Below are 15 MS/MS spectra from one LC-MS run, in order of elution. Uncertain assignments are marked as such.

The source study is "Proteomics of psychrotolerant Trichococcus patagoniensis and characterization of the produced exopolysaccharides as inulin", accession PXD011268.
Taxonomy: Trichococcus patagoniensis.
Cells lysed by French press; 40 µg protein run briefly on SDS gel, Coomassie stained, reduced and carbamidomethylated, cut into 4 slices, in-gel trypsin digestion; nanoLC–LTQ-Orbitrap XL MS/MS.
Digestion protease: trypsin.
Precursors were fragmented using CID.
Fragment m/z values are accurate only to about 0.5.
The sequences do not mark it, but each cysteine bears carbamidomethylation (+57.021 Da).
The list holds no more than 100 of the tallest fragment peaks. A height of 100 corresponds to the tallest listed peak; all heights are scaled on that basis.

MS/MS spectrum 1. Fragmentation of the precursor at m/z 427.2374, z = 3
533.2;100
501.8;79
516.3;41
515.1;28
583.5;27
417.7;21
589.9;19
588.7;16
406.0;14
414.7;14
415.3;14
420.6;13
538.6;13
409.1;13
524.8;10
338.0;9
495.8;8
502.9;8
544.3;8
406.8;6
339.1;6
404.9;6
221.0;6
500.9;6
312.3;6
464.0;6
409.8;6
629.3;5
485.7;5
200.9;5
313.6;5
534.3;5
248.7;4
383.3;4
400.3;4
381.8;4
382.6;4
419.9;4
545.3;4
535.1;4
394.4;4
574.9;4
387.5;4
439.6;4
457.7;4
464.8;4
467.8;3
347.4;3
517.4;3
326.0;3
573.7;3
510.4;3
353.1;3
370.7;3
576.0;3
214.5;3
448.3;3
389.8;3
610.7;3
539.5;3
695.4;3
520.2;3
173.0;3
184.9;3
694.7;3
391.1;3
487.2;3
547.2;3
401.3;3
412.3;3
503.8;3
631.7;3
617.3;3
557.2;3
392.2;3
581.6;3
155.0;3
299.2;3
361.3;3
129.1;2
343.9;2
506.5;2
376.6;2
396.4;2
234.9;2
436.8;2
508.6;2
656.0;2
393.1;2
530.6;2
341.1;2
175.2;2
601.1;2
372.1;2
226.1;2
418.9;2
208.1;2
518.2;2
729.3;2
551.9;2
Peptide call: unidentified
Measured neutral mass: 1278.690 Da

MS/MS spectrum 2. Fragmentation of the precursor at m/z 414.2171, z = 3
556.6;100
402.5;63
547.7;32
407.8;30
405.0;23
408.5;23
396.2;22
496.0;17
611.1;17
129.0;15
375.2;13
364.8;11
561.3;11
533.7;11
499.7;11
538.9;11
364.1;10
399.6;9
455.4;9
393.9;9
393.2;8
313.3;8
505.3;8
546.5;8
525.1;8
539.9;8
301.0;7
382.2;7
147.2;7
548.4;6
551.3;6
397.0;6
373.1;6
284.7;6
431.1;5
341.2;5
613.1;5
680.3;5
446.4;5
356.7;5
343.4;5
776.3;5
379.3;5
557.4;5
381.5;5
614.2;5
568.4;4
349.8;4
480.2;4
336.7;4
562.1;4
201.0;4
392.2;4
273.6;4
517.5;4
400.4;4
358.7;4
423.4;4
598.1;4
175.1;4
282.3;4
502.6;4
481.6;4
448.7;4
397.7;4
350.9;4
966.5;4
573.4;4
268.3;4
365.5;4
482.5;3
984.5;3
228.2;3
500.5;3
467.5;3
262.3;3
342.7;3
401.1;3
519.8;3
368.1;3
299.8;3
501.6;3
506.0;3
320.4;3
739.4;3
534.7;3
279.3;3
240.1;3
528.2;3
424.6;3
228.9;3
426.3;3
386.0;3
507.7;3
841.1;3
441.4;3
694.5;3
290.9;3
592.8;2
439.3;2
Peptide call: not identified
Measured neutral mass: 1239.629 Da

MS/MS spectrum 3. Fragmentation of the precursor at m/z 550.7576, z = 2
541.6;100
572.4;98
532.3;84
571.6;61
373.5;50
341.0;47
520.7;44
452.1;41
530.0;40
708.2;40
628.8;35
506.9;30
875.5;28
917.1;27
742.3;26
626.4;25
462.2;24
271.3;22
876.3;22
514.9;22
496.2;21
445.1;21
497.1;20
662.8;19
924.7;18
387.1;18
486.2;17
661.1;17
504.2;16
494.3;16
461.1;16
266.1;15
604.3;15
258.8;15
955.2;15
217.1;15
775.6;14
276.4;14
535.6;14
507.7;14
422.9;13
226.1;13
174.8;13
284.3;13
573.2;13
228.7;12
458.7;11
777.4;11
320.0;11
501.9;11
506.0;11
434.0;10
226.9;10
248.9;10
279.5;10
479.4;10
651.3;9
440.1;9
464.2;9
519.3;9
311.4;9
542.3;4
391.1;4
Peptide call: no reliable match
Measured neutral mass: 1099.501 Da

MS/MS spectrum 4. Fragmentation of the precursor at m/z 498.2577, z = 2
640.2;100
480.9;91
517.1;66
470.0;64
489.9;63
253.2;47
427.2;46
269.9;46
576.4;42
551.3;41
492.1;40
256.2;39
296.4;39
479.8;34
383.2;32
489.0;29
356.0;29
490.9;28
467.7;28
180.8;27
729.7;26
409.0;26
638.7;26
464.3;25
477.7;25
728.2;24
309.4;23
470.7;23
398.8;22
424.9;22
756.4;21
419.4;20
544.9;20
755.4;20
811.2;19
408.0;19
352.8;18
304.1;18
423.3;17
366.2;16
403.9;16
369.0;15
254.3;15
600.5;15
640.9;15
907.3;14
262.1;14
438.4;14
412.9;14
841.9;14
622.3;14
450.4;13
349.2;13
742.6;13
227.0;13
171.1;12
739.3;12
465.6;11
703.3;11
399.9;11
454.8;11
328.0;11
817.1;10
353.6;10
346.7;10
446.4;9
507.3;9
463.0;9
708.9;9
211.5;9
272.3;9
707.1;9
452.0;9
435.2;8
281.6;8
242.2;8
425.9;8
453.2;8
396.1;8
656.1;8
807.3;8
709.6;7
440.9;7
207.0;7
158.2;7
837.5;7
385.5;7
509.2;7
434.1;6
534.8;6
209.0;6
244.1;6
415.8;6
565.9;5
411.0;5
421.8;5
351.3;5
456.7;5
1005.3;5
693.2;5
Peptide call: not identified
Measured neutral mass: 994.501 Da

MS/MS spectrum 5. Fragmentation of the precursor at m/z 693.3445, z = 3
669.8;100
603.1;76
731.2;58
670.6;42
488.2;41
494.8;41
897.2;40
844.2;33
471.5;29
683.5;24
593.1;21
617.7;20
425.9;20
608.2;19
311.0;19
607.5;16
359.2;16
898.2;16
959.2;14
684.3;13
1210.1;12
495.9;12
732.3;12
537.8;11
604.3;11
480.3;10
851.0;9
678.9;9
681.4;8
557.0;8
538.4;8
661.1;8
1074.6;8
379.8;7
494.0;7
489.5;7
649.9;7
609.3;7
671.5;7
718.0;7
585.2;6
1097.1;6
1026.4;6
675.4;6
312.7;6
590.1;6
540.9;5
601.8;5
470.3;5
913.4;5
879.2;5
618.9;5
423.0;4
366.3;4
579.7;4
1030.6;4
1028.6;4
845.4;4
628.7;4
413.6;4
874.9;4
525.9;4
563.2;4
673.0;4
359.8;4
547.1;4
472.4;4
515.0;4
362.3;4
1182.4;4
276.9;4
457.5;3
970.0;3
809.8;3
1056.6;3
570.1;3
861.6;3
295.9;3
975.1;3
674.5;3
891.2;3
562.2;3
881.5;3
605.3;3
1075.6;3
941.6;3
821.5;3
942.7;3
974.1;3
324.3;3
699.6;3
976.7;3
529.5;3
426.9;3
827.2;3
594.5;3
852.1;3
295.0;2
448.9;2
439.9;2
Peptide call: no confident match
Measured neutral mass: 2077.012 Da

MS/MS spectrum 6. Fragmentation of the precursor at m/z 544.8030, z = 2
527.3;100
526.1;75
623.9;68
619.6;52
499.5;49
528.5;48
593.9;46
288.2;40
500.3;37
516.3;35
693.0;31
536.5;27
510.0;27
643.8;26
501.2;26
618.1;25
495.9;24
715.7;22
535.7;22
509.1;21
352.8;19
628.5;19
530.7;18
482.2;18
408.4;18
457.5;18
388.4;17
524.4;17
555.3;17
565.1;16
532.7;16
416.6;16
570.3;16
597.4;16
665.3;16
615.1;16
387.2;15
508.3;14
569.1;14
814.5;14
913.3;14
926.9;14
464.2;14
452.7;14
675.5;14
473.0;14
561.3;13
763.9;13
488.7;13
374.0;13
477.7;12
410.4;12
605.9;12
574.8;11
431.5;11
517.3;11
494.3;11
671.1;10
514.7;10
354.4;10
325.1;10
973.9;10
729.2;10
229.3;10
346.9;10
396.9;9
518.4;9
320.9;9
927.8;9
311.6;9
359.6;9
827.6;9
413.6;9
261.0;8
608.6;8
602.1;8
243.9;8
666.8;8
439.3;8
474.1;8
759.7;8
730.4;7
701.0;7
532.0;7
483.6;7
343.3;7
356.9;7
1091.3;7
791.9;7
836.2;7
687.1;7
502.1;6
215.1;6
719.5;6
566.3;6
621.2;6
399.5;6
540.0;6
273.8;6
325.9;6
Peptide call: not identified
Measured neutral mass: 1087.591 Da

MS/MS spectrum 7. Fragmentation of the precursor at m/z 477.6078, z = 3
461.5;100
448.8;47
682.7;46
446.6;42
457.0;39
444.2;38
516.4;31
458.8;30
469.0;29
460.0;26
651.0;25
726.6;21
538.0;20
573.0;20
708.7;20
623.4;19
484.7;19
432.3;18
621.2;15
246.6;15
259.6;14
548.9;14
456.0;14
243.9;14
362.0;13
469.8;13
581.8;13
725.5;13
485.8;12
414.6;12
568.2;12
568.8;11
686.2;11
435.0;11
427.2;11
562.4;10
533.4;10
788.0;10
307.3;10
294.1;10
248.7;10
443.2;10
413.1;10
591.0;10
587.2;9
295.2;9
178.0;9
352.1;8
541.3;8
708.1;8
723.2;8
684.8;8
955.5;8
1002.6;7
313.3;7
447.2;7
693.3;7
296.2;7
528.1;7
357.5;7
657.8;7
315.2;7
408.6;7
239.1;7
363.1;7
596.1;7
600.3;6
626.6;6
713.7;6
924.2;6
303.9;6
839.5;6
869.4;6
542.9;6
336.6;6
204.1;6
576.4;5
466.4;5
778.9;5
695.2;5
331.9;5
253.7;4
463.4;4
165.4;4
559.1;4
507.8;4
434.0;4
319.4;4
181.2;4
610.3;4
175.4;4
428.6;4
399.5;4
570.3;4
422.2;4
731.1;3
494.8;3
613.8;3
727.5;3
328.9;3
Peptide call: no reliable match
Measured neutral mass: 1429.802 Da

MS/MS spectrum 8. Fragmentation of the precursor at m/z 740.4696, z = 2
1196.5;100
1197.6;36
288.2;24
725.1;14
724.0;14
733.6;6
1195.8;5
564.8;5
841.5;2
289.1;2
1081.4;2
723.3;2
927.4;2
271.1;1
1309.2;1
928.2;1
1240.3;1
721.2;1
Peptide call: unknown
Measured neutral mass: 1478.925 Da

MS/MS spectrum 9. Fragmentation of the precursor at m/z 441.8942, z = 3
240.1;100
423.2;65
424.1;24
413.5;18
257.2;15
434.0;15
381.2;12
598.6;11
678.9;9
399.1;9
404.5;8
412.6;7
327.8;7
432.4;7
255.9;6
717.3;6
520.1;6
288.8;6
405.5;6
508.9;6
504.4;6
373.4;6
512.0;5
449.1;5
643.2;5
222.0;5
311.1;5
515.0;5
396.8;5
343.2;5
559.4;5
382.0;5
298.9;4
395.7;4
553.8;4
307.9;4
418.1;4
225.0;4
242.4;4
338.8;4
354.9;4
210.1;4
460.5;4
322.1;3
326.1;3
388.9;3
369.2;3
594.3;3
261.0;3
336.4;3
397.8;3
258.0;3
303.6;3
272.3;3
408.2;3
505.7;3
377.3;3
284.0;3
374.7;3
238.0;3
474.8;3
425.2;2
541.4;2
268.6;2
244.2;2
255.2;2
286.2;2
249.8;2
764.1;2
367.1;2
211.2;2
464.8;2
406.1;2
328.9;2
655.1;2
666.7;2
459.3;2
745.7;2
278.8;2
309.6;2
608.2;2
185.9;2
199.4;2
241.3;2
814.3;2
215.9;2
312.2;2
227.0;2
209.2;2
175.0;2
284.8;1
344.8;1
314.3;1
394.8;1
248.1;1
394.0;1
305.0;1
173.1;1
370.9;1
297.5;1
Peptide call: none found
Measured neutral mass: 1322.661 Da

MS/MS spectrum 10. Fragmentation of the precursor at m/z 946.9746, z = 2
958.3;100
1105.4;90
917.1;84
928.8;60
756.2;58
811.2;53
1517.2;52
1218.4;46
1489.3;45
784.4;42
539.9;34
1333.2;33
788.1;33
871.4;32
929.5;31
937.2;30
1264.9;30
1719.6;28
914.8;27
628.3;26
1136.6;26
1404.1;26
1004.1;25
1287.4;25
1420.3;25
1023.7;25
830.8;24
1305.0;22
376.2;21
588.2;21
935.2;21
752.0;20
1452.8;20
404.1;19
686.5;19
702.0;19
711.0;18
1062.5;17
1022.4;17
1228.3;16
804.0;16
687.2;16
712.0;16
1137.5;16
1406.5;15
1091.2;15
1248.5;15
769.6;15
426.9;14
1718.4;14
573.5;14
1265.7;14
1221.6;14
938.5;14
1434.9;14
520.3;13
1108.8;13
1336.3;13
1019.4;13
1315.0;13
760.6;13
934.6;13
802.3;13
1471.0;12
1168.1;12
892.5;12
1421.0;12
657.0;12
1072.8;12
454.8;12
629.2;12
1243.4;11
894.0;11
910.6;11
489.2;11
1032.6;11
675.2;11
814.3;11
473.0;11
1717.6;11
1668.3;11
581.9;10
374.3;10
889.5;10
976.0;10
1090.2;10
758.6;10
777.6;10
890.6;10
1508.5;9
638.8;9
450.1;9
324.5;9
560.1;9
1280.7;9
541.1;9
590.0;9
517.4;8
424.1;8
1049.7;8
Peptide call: not identified
Measured neutral mass: 1891.935 Da

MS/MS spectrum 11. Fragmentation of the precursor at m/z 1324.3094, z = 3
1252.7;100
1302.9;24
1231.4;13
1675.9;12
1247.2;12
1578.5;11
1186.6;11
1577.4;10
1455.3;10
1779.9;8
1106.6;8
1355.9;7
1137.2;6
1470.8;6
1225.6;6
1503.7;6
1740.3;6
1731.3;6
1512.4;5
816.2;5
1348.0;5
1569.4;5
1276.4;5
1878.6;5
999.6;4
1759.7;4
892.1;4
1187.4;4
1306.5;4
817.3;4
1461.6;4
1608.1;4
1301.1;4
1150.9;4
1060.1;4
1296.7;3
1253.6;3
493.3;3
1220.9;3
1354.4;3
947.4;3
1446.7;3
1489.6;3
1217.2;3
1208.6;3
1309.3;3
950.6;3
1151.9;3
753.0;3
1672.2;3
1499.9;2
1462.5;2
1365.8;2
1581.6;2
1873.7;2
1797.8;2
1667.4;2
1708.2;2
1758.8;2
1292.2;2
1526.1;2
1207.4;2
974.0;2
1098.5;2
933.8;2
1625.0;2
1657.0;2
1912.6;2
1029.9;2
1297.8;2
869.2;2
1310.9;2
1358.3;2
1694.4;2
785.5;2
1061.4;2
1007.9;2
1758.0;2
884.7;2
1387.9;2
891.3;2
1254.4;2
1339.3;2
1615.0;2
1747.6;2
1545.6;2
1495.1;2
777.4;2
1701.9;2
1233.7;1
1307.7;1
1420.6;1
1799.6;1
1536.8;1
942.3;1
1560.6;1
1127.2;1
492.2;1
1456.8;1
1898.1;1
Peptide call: no reliable match
Measured neutral mass: 3969.906 Da

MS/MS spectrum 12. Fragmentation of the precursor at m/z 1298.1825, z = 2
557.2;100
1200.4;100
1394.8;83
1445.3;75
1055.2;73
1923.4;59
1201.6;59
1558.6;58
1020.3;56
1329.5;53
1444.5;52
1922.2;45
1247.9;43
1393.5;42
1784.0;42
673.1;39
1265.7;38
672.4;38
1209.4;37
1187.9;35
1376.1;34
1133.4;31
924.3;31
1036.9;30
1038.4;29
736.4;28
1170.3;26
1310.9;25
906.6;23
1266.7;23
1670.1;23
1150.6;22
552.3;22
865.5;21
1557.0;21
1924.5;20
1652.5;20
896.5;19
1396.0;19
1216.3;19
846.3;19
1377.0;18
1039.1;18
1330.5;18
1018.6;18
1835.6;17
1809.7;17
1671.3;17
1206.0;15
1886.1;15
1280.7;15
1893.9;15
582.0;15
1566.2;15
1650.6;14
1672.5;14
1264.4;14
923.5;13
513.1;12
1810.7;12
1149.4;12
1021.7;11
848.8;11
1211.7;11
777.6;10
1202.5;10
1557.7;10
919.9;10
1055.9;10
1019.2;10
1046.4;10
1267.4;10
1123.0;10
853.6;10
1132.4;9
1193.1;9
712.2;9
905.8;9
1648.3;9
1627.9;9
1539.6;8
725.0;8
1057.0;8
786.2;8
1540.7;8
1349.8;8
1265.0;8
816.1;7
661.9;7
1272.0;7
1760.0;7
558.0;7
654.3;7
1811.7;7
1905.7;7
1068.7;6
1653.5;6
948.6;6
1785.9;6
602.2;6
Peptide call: no confident match
Measured neutral mass: 2594.350 Da

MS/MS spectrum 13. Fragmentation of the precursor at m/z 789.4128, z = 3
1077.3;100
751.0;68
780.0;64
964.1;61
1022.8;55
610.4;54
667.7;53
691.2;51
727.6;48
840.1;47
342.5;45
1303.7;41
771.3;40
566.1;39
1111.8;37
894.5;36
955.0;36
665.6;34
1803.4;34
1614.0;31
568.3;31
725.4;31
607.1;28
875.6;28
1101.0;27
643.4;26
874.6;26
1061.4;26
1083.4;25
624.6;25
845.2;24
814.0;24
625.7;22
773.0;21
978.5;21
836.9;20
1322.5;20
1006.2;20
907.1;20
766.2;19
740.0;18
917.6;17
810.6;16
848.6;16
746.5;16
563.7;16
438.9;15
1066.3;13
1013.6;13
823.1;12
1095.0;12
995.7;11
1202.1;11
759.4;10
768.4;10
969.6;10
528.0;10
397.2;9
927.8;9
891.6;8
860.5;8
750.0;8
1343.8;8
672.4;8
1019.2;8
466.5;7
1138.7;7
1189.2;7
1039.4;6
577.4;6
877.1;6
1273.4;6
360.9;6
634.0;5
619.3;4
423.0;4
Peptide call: no confident match
Measured neutral mass: 2365.217 Da

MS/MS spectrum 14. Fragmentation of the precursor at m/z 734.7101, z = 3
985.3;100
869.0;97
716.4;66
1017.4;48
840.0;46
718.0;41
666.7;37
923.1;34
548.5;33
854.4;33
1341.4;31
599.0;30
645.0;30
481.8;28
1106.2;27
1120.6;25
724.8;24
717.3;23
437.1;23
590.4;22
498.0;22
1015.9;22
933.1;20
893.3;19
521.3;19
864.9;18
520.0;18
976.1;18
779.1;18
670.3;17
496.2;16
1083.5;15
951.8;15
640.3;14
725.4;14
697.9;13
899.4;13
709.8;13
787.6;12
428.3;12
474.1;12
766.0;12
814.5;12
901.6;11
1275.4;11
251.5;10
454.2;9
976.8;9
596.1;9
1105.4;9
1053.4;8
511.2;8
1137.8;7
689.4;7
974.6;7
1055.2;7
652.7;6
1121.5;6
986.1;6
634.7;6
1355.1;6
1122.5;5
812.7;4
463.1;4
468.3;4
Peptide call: none found
Measured neutral mass: 2201.108 Da

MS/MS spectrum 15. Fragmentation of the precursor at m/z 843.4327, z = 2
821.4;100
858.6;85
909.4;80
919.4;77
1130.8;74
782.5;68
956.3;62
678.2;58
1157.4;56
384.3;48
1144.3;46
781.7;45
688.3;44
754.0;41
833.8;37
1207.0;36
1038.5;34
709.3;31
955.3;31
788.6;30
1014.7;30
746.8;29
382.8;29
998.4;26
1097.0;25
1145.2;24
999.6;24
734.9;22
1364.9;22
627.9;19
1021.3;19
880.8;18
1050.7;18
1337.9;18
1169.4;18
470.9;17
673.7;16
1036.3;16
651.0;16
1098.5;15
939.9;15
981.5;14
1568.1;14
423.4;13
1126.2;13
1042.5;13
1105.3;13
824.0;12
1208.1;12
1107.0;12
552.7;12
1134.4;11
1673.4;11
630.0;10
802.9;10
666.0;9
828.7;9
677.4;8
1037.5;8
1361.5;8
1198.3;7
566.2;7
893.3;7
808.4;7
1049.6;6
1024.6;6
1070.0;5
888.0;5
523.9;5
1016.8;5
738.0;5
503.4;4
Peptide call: no peptide assigned
Measured neutral mass: 1684.851 Da